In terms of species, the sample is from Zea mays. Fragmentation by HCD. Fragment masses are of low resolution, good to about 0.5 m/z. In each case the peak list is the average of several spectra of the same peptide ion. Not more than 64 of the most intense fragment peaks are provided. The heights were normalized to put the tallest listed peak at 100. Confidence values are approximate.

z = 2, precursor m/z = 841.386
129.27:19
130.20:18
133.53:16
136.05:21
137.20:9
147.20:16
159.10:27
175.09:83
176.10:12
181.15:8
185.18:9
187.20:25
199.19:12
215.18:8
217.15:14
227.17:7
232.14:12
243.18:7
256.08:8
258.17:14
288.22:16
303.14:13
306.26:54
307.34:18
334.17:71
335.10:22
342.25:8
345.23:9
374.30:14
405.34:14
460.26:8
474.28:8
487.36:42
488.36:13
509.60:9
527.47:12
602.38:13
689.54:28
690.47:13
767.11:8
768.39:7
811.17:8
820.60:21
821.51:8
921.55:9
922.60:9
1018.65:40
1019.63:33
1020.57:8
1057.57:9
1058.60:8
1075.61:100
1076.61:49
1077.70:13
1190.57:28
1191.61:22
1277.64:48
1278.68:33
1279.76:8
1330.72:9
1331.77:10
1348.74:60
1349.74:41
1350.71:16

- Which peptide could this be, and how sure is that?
  1. FWASDGPTMSDLAAGR (prob. 0.99)

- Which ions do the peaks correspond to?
  y11 (1075.61), y1 (175.09), b2 (334.17), y14 (1348.74), a2 (306.26), y11 isotope (1076.61), y13 (1277.64), y5 (487.36), y14 isotope (1349.74), y10 (1018.65), y10 isotope (1019.63), y13 isotope (1278.68), y12 (1190.57), y7 (689.54), imm. W (159.10), y12 isotope (1191.61), y8 (820.60), b3 (405.34), y4 (374.30), y6 (602.38), y7 isotope (690.47), y3 (303.14), y5 isotope (488.36), y2 (232.14), y11-H2O (1057.57), y9 (921.55), y14-H2O (1330.72), b4-H2O (474.28), y2-NH3 (215.18), y8 isotope (821.51)

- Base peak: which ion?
  m/z 1075.61 is labelled y11, which refers to the last 11 residues (GPTMSDLAAGR), charge 1+.

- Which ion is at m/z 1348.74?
  The ion y14 accounts for m/z 1348.74: the last 14 residues (ASDGPTMSDLAAGR), charge 1+.

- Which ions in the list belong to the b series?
  b2 and b3.

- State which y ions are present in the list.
  y1, y2, y3, y4, y5, y6, y7, y8, y9, y10, y11, y12, y13 and y14.